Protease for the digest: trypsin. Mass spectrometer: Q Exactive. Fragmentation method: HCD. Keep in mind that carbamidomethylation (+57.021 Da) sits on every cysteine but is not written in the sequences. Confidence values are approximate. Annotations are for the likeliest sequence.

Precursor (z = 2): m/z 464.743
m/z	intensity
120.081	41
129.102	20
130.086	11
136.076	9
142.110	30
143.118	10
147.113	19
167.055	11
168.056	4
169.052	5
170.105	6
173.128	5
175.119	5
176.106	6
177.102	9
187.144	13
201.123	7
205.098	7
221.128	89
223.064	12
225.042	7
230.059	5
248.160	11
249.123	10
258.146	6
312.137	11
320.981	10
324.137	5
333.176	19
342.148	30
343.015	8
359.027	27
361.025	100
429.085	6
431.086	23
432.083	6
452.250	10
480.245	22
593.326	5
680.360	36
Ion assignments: 120.081 (imm. F) | 129.102 (y1-H2O) | 130.086 (y1-NH3) | 147.113 (y1) | 221.128 (a2) | 249.123 (b2) | 258.146 (y2-H2O) | 333.176 (y3) | 480.245 (y4) | 593.326 (y5) | 680.360 (y6)
Proposed peptide: TFSLFGEK (99%)
Explained intensity: 41%
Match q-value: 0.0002
Residues the ladder does not order: T1-F2, G6-E7